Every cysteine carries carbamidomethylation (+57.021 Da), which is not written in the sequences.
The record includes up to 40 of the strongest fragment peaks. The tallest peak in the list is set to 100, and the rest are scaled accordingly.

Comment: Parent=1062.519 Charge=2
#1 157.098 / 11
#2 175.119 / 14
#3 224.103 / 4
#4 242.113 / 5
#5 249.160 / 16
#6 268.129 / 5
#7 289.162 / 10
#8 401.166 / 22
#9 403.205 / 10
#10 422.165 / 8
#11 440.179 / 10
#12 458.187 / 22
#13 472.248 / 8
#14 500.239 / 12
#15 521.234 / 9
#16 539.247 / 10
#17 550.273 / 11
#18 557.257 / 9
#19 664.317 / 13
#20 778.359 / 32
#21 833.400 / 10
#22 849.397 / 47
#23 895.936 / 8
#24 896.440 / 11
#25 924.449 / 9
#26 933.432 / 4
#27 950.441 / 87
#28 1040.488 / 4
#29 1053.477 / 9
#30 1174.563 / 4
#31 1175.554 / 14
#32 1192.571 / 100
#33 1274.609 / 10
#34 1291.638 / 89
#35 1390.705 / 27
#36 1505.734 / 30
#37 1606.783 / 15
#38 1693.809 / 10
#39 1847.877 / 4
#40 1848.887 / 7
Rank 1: LYGPSTDVVELTANNFNNR
Est. probability: 99%
Monoisotopic mass: 2123.0283 Da
Matched intensity: 85%
Bond coverage: 16 of 18
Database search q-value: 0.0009
Species: Nematostella vectensis
Measured neutral mass: 2123.023 Da
Order taken from the database: L1-Y2, E10-L11
What each peak is: y10+ (1192.571); y11+ (1291.638); y8+ (950.441); y7+ (849.397); y6+ (778.359); y13+ (1505.734); y12+ (1390.705); int. PSTD (401.166); a2+ (249.160); y14+ (1606.783); y1+ (175.119); y10-NH3+ (1175.554); y5+ (664.317); int. PSTDV (500.239); y16++ iso1 (896.440); y4+ (550.273); y2+ (289.162); y15+ (1693.809); y11-NH3+ (1274.609); y3+ (403.205); b8+ (833.400); y17++ (924.449); y16++ (895.936); y17+ iso1 (1848.887); int. GPS (242.113); y10-H2O+ (1174.563); int. GPS-H2O (224.103); y17+ (1847.877)

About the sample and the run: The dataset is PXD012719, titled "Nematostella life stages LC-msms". The sample comes from Nematostella vectensis. The proteins underwent trypsin digestion. Fragmentation was carried out by HCD, with Q Exactive as the instrument.